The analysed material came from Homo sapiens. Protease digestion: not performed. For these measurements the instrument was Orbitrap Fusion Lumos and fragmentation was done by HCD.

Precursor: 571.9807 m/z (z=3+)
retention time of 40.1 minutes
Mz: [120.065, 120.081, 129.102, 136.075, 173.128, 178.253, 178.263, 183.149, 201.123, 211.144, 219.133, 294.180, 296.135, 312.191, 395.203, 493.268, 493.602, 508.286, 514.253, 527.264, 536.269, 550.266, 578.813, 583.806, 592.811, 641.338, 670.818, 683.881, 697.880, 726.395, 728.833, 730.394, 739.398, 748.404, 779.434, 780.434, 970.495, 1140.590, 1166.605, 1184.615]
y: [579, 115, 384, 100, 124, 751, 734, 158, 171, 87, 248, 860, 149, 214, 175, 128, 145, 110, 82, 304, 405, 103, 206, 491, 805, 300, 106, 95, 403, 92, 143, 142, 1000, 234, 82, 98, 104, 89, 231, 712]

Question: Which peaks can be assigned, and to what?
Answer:
- 120.065: y1
- 183.149: int(LP-CO)
- 201.123: y2-H2O
- 211.144: int(LP)
- 219.133: y2
- 294.180: int(TLP-H2O)
- 296.135: b3
- 312.191: int(TLP)
- 395.203: b4
- 508.286: b5
- 527.264: b10-H2O++
- 536.269: b10++
- 583.806: b11-H2O++
- 592.811: b11++
- 641.338: b12++
- 697.880: b13++
- 739.398: b14-H2O++
- 748.404: b14++
- 1166.605: b11-H2O
- 1184.615: b11

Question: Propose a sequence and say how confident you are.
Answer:
  GTHVIHSTHTLPLTVT, probability 0.99

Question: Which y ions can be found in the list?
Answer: y1 and y2.